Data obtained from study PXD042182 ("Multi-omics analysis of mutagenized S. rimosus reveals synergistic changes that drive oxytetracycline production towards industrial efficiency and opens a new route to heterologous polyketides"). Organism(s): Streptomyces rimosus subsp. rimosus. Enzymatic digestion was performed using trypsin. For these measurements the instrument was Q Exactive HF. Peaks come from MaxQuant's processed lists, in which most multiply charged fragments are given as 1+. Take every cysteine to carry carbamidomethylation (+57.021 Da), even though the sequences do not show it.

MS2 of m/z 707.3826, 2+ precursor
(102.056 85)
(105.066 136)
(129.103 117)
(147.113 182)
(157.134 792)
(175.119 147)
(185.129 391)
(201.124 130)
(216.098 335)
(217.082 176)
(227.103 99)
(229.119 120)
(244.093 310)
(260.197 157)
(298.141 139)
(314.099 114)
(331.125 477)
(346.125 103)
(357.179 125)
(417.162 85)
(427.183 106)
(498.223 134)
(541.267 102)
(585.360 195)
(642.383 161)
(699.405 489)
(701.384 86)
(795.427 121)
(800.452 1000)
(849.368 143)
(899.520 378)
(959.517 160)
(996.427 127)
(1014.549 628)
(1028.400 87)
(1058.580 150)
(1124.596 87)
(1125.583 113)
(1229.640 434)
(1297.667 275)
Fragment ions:
800.45  y8
157.13  a2
1014.55  y10
699.41  y7
331.13  internal SQD
1229.64  y12
185.13  b2
899.52  y9
216.10  internal SQ
244.09  internal QD
585.36  y5
147.11  y1
642.38  y6
260.20  y2
498.22  b5-17
201.12  internal IS
229.12  internal EV
129.10  y1-18
1125.58  y11-17
227.10  internal PE
1124.60  y11-18
102.06  E immonium
Best hit: AISQDVTGGPEVLK [confident]
Error: -0.3 ppm; Explained intensity: 74%; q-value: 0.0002; Organism: Streptomyces rimosus; Precursor neutral mass: 1412.751 Da